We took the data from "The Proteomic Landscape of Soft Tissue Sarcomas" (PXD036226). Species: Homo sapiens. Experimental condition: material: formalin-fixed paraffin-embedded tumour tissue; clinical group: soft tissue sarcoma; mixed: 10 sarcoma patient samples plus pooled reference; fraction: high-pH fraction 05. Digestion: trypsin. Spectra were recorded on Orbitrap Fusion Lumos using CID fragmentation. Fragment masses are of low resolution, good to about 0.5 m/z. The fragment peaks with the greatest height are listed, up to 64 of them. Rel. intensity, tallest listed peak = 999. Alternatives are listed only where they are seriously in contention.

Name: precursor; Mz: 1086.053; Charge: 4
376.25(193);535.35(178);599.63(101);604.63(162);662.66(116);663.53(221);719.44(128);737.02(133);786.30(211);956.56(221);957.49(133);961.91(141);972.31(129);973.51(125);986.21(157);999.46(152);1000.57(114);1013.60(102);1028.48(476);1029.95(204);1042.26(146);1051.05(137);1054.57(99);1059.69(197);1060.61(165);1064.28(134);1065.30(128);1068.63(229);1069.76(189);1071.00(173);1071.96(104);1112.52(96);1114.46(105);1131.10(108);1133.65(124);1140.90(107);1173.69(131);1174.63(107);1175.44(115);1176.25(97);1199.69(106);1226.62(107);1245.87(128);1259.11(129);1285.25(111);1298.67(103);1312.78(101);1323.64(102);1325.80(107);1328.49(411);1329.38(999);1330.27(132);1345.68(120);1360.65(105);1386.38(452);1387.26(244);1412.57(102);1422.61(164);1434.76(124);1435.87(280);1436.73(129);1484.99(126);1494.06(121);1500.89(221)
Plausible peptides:
#1 [TMT6plex]-QIQDLELSSVEVDPC[Carbamidomethyl]GDAQAAAEGAVLGLYEYDDLK[TMT6plex] via the M+1 peak 0.85
PTMs: a TMT 6/10/11-plex tag on the N-terminus, carbamidomethylation on C15 and a TMT 6/10/11-plex tag on K36 | Molecular formula: C183[13C]8H301N43[15N]2O67S | Monoisotopic mass: 4339.1459 Da | Matched intensity: 14% | Bond coverage: 7 of 35 | Precursor neutral mass: 4340.183 Da (M+1 peak)
Identified fragments: 376.25 = y1; 599.63 = b3; 604.63 = y3; 719.44 = y4; 956.56 = b6; 957.49 = b6 M+1; 1199.69 = y21^2+; 1325.80 = b10-NH3; 1328.49 = y23^2+